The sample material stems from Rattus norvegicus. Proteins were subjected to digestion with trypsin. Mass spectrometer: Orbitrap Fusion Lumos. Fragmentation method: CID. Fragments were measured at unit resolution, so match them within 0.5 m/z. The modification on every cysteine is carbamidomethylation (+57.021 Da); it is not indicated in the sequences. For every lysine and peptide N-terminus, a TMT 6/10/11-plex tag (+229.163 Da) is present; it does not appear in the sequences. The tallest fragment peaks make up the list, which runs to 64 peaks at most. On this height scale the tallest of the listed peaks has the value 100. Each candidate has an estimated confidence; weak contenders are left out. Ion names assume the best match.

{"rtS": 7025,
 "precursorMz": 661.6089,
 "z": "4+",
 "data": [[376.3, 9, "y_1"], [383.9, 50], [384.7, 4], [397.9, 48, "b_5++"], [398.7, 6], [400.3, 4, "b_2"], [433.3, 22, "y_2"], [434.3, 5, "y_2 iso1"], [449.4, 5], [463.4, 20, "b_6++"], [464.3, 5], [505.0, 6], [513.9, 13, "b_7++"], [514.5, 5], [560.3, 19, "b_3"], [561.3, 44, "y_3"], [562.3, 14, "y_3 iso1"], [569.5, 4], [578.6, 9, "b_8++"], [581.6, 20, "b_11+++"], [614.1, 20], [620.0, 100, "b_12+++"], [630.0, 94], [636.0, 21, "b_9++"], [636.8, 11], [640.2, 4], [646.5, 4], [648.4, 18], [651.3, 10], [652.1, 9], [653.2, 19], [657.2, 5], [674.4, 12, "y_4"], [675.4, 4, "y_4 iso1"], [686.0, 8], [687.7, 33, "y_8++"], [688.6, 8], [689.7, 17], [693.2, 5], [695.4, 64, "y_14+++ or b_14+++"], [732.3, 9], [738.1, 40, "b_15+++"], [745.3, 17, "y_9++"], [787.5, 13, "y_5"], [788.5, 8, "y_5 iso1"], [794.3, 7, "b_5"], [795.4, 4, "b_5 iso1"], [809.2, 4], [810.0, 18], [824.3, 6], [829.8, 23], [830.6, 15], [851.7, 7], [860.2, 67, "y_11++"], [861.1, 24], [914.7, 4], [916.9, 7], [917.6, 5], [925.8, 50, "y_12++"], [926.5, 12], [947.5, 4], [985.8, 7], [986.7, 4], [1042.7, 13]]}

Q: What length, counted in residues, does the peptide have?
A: 17 residues.

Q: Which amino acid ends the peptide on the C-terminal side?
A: Lysine, i.e. K.

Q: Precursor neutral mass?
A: (m/z − 1.00728) × 4 = 2642.406 Da.

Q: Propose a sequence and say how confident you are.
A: GLCPHMTEDNKDLIQGK
Confidence in the match: 0.99
Also possible: none close

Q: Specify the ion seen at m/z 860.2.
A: The identity of the m/z 860.2 peak is y_11++: the last 11 residues (TEDNKDLIQGK), charge 2+.

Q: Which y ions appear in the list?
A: y1, y2, y3, y4, y5, y8, y9, y11 and y12.

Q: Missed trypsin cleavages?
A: 1, namely after K11.